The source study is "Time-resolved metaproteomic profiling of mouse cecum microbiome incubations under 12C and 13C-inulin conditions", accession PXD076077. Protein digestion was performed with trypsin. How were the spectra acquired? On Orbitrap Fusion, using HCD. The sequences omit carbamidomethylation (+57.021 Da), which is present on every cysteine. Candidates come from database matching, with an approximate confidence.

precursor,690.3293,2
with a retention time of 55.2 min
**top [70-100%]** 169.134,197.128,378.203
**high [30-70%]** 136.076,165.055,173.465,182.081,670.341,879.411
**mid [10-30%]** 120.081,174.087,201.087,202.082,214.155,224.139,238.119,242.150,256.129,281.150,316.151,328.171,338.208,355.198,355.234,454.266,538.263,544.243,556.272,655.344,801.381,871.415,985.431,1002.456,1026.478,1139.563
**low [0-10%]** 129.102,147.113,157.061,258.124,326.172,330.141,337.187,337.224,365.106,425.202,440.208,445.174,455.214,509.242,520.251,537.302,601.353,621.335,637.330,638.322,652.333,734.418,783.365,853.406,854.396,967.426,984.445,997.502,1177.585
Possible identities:
1. NSPGTVVTDMPVY (near certain)
Mods: none; Bond coverage: 7 of 12; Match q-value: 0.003
Fragment assignments: {"immonium Y": 136.076, "a(2)": 174.087, "y(1)": 182.081, "b(2)": 202.082, "PGT-H2O internal": 238.119, "PGT internal": 256.129, "y(2)": 281.150, "VTD internal": 316.151, "MPV internal": 328.171, "PGTV internal": 355.198, "y(3)": 378.203, "TDMP internal": 445.174, "PGTVV internal": 454.266, "y(4)": 509.242, "b(6)-H2O": 538.263, "b(6)": 556.272, "b(7)-H2O": 637.330, "b(7)": 655.344, "b(9)-H2O": 853.406, "b(9)-NH3": 854.396, "b(9)": 871.415, "b(10)-H2O": 984.445, "b(10)-NH3": 985.431, "b(10)": 1002.456}